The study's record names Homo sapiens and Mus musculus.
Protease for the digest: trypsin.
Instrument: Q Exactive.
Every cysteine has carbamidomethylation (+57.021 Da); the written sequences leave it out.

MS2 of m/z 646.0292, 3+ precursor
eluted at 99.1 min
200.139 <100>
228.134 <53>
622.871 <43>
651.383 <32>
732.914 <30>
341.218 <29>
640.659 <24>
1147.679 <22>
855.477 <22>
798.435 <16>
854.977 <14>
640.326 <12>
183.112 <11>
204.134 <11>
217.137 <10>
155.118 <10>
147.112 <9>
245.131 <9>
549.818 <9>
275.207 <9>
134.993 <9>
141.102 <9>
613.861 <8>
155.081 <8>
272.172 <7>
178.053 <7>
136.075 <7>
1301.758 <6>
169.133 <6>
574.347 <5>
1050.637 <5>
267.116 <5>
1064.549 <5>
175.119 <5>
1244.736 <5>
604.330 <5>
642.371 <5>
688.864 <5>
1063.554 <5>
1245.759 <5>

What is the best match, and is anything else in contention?
NILMYGPPGTGKTLFAKK
How sure: 99%

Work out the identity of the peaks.
ion	m/z
a2	200.139
b2	228.134
y12^2	622.871
y13^2	651.383
y14^2	732.914
b3	341.218
y11	1147.679
y16^2 M+1	855.477
y15^2	798.435
y16^2	854.977
int LM-CO	217.137
y1	147.112
int LM	245.131
y2	275.207
y12-H2O^2	613.861
int GP	155.081
imm Y	136.075
y13	1301.758
y11^2	574.347
y10	1050.637
y12	1244.736
y13-H2O^2	642.371

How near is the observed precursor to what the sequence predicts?
m/z (calc) = 646.0290; error = +0.3 ppm.

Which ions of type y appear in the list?
y1, y2, y10, y11, y12, y13, y14, y15 and y16.

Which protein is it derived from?
ATPase family AAA domain-containing protein 3A (ATAD3A, Q9NVI7, Homo sapiens), residues 347 to 364.

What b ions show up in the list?
b2 and b3.